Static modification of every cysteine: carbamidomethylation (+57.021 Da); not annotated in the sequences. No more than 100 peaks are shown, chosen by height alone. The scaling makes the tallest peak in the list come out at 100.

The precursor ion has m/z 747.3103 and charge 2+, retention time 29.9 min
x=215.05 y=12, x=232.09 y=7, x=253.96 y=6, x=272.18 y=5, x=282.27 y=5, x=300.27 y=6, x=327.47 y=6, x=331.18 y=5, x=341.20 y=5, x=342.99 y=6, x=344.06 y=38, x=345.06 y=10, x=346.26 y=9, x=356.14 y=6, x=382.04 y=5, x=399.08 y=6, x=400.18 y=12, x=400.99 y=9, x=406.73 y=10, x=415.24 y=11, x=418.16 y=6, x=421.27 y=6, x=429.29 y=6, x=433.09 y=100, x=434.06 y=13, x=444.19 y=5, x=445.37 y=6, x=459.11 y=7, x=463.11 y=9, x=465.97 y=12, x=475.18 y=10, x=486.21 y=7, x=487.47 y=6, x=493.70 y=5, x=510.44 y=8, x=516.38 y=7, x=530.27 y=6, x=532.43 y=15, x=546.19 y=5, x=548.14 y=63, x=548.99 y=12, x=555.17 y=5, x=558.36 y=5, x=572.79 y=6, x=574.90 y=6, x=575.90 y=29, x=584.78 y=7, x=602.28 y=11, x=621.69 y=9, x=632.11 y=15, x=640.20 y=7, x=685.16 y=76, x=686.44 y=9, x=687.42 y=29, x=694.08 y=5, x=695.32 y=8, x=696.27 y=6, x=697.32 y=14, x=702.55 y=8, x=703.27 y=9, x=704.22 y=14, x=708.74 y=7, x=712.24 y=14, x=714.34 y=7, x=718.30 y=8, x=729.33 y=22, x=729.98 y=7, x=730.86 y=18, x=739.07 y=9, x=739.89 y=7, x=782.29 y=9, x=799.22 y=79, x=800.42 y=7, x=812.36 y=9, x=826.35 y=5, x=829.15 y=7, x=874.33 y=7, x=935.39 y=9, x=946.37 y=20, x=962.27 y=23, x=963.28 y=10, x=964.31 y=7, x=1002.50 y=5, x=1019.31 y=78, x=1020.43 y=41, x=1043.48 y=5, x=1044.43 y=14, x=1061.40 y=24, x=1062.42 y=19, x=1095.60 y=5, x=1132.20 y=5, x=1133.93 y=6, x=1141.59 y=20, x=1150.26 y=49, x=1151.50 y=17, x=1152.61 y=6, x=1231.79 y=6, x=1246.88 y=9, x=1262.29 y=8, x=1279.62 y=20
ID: DVEMGYNHDSNGR
How sure: 99%
Error: +4.0 ppm | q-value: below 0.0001 | Protein: Phospholipase A1 (pldA, P0A922) | Location: 155-167 | Protein's organism: Escherichia coli | Neutral mass: 1492.606 Da | Order taken from the database: D1-V2, S10-N11, G12-R13
Annotated peaks: b2 or y2-NH3 = 215.05 | y2 = 232.09 | b3 = 344.06 | y7^2 = 400.18 | y4 = 433.09 | y4 13C = 434.06 | b4 = 475.18 | y5 = 548.14 | y5 13C = 548.99 | y10^2 = 575.90 | y11^2 = 640.20 | y6 = 685.16 | y7 = 799.22 | b8 = 946.37 | y8 = 962.27 | y8 13C = 963.28 | y9 = 1019.31 | y9 13C = 1020.43 | b9 = 1061.40 | b9 13C = 1062.42 | y10 = 1150.26

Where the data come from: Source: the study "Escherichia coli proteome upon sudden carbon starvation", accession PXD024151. The biological material was derived from Escherichia coli. Sample conditions: material: cells. The proteins were cleaved with trypsin. Spectra were acquired by CID fragmentation; the instrument was LTQ Orbitrap Elite. Fragments were measured at unit resolution, so match them within 0.5 m/z.